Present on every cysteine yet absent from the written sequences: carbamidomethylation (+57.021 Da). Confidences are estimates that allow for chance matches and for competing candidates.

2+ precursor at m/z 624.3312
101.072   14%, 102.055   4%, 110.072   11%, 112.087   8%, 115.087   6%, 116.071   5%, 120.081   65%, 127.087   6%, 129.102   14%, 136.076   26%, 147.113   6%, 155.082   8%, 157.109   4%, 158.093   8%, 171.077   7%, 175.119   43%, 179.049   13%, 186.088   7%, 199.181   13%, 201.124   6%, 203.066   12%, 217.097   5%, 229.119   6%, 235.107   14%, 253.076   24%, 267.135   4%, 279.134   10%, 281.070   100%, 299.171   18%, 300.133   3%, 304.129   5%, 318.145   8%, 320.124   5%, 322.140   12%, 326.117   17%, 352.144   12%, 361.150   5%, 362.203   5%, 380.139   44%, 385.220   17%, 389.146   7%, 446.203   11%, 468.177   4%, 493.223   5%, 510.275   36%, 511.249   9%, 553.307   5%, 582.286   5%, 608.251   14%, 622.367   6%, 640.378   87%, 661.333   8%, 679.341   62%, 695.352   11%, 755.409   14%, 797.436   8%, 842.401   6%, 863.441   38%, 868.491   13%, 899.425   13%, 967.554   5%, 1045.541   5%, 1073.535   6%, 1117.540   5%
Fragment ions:
102.055 → E immonium
112.087 → R-NH3 immonium
120.081 → F immonium
157.109 → y1-H2O
158.093 → y1-NH3
175.119 → y1
201.124 → a2
229.119 → b2
385.220 → b3
510.275 → y8^2+
553.307 → b5
695.352 → y5
797.436 → b7
863.441 → y7
1045.541 → a9
1073.535 → b9
1117.540 → y9-NH3
Best match: IDRPAPFFER
ID confidence: firm
Chemical formula: C58H86N16O15 | Calculated mass: 1246.6459 Da | Precursor mass error: +1.6 ppm | Share of listed intensity explained: 28% | Bonds covered: 5 of 9 | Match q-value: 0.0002 | Source protein: Band 4.1-like protein 1 (EPB41L1, Q9H4G0) | Protein positions: 410-419 | Neutral mass: 1246.648 Da | Peptide ends: one end was not made by the enzyme | Order not shown by the fragments: I1-D2, P4-A5, P6-F7, F8-E9

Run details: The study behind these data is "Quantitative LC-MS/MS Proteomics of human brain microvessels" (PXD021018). Organism: Homo sapiens. Label-free quantitative proteomics of microvessels isolated from human brain samples to measure drug-metabolizing enzymes, transporters and other proteins for use in physiologically based pharmacokinetic models. The samples are individual donor brains. Conditions of this sample: material: brain microvessels; extract: tryptic peptides (FASP). Cleavage enzyme: trypsin. Fragmentation by HCD; spectra measured on Q Exactive HF.